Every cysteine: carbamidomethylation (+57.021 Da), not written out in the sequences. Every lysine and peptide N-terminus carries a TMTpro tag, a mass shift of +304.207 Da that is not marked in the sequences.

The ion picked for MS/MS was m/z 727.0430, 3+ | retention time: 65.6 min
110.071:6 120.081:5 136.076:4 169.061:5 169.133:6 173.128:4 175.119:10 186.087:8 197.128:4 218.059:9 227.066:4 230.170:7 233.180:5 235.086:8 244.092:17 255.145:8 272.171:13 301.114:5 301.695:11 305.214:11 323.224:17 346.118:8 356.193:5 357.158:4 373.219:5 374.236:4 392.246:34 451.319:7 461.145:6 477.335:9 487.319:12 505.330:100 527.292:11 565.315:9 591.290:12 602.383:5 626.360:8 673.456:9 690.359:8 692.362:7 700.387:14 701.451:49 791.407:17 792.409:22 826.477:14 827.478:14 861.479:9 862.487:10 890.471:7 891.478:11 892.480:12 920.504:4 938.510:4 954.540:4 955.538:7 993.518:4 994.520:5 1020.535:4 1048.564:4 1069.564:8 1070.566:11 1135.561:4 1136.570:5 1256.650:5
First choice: SIPVCGQDQVTVAM[Oxidation]TPR
ID confidence: 99%
Mods: oxidation on M14
Formula: C85[13C]7H156N24[15N]2O30S2
Monoisotopic mass: 2178.1098 Da
Precursor error: -1.2 ppm
Explained intensity: 66%
Backbone bonds with an ion: 12 of 16
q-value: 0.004
Protein's organism: Homo sapiens
Order taken from the database: G6-Q9, A13-M14
Ions assigned:
110.071 6 none
120.081 5 none
136.076 4 none
169.061 5 none
169.133 6 int(PV-CO)
173.128 4 none
175.119 10 y1
186.087 8 int(GQ)
197.128 4 int(PV)
218.059 9 int(CG)
227.066 4 none
230.170 7 none
233.180 5 none
235.086 8 none
244.092 17 int(QD)
255.145 8 y2-NH3
272.171 13 y2
301.114 5 int(GQD)
301.695 11 none
305.214 11 tag ion
323.224 17 none
346.118 8 int(CGQ)
356.193 5 y3-NH3
357.158 4 int(PVC)
373.219 5 y3
374.236 4 none
392.246 34 b1
451.319 7 none
461.145 6 int(CGQD)
477.335 9 a2
487.319 12 b2-H2O
505.330 100 b2
527.292 11 y5-CH4SO
565.315 9 none
591.290 12 y5
602.383 5 b3
626.360 8 y6-CH4SO
673.456 9 a4
690.359 8 y6
692.362 7 none
700.387 14 none
701.451 49 b4
791.407 17 y7
792.409 22 none
826.477 14 y8-CH4SO
827.478 14 y8-CH4SO+i
861.479 9 b5
862.487 10 none
890.471 7 y8
891.478 11 none
892.480 12 none
920.504 4 none
938.510 4 none
954.540 4 y9-CH4SO
955.538 7 none
993.518 4 none
994.520 5 none
1020.535 4 none
1048.564 4 none
1069.564 8 y10-CH4SO
1070.566 11 none
1135.561 4 none
1136.570 5 none
1256.650 5 none

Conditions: The sample originates from Homo sapiens. Enzyme used for proteolysis: trypsin. The mass spectrometer used was Orbitrap Exploris 480, with HCD as the fragmentation method.